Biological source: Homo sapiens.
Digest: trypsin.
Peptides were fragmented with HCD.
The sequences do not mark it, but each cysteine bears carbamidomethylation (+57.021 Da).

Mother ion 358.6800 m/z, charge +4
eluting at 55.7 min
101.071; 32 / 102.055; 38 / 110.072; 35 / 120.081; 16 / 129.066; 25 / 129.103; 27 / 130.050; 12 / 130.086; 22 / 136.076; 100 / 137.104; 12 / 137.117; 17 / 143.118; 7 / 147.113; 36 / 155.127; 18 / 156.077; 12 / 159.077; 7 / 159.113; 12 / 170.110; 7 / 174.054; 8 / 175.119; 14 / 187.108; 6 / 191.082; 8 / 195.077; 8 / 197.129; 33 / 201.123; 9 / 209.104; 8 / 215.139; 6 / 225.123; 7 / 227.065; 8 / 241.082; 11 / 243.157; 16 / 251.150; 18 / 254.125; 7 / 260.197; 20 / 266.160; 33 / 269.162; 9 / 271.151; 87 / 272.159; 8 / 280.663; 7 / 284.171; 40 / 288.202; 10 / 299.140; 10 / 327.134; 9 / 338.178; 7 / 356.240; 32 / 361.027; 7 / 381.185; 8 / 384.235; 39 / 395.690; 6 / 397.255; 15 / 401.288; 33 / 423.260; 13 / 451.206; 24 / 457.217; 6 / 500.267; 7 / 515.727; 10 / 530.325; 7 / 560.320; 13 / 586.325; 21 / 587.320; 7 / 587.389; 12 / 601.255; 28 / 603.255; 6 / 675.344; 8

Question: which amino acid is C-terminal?
Lysine, i.e. K.

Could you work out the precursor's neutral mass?
Using (m/z − 1.00728) × 4, the mass is 1430.691 Da.

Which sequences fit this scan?
1) RNLEEDDYLHK (90%)

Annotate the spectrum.
147.113 → y1
284.171 → y2
397.255 → y3
560.320 → y4
280.663 → y4^2
675.344 → y5
338.178 → y5^2
395.690 → y6^2
271.151 → b2
384.235 → b3
129.103 → y1-18
130.086 → y1-17
266.160 → y2-18
451.206 → y7-18^2
515.727 → y8-18^2
254.125 → b2-17
243.157 → a2
356.240 → a3
251.150 → int LH
102.055 → E immonium
110.072 → H immonium
136.076 → Y immonium

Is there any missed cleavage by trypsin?
The peptide has 1, after R1.